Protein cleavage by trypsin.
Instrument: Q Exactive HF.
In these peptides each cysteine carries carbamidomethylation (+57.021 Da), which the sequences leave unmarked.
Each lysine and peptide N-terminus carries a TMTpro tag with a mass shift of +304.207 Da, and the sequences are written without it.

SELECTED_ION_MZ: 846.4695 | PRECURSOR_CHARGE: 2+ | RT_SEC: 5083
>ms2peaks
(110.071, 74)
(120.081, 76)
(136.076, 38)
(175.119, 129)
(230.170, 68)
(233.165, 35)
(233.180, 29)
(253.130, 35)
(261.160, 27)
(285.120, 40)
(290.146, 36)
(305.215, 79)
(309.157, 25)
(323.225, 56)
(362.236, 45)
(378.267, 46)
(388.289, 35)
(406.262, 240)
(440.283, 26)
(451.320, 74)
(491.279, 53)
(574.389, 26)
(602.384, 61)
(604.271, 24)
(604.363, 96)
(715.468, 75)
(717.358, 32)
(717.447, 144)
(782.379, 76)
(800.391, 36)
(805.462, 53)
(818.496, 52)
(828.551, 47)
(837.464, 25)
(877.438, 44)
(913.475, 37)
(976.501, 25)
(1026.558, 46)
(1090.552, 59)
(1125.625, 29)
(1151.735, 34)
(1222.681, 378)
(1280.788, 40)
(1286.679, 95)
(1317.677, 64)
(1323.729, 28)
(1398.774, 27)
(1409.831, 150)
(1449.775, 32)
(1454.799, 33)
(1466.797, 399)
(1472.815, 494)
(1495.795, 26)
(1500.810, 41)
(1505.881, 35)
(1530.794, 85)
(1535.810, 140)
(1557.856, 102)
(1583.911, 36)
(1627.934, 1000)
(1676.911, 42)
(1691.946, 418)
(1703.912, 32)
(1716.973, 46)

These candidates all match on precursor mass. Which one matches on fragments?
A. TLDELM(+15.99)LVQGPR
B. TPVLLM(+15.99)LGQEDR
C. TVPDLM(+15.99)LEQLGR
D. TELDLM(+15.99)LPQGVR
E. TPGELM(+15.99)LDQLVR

B

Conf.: 99%
Assigned peaks: 175.119 y1 | 290.146 y2 | 305.215 tag ion | 378.267 a1 | 406.262 b1 | 574.389 a3 | 602.384 b3 | 604.271 y5 | 715.468 b4 | 717.358 y6 | 800.391 y7-CH4SO | 828.551 b5 | 837.464 precursor-H2O++ | 913.475 y8-CH4SO | 1026.558 y9-CH4SO | 1090.552 y9 | 1125.625 y10-CH4SO | 1222.681 y11-CH4SO | 1286.679 y11